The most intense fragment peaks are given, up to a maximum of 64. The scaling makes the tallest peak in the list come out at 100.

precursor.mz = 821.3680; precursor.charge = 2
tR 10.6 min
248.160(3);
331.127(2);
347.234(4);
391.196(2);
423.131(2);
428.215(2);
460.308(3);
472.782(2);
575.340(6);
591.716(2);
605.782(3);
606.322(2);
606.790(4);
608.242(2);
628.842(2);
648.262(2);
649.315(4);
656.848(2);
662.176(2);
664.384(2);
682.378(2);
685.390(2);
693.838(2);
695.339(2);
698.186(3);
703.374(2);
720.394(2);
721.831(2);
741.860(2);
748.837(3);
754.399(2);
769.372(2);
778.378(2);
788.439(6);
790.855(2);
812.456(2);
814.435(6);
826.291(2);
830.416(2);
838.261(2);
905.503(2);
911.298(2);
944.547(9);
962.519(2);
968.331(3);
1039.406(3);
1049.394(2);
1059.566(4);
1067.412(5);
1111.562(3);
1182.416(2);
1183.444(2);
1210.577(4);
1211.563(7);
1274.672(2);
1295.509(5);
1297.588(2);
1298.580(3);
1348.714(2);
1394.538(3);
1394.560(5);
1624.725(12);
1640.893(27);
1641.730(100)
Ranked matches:
* AGDTSC(triox)DRGGVDIVTK: fairly confident
Modified residues: trioxidation on C6
Monoisotopic mass: 1640.7312 Da
Protein match: Golgi-associated RAB2B interactor protein 3 (Garin3, Q5STT6)
Organism: Mus musculus
Measured neutral mass: 1640.721 Da
Fragment annotation:
248.16 y2
347.23 y3
460.31 y4
472.78 y9^2
575.34 y5
591.72 b12^2
605.78 y11^2
648.26 b13^2
649.32 y12^2
698.19 b7
748.84 y14-NH3^2
788.44 y8
911.30 b9
944.55 y9
968.33 b10
1039.41 a11
1049.39 b11-H2O
1059.57 y10
1067.41 b11
1182.42 b12
1210.58 y11
1295.51 b13
1297.59 y12
1298.58 y12 13C
1394.56 b14
1641.73 parent

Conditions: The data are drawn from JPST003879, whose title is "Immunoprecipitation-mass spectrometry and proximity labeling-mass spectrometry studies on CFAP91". The sample comes from Mus musculus. Recorded for this sample: method: nanoLC-MS/MS, timsTOF Pro. Peptides were produced with trypsin as the protease.